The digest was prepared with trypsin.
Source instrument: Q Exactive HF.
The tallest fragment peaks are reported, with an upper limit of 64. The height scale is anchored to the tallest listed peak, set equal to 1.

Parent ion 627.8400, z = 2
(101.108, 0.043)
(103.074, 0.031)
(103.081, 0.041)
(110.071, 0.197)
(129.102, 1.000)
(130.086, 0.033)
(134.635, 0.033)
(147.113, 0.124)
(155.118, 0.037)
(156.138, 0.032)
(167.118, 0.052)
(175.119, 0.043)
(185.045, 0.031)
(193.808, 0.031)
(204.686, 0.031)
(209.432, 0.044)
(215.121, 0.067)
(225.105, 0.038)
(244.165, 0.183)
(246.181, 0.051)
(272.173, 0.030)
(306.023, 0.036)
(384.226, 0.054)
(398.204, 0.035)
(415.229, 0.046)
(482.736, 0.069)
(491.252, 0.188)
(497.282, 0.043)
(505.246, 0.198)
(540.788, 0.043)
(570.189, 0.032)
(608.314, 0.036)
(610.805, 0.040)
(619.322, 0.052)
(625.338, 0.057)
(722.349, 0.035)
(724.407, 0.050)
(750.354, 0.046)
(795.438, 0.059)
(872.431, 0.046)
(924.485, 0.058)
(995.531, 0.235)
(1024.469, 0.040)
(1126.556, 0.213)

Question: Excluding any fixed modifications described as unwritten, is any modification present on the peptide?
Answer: No, there is none to report.

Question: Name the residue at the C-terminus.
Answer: That is lysine (K).

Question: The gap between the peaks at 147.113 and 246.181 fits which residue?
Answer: The gap is 99.068, which matches valine (V), residue mass 99.068.

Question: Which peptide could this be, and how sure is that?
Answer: KMAEAVQNHVK (fairly confident)

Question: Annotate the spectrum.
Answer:
101.108 → a1
110.071 → Imm-H
129.102 → y1-H2O
130.086 → y1-NH3
147.113 → y1
246.181 → y2
497.282 → y4
505.246 → b9++
608.314 → y5-NH3
619.322 → parent-NH3++
625.338 → y5
724.407 → y6
795.438 → y7
872.431 → b8
924.485 → y8
995.531 → y9
1126.556 → y10

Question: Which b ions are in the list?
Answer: b8 and b9.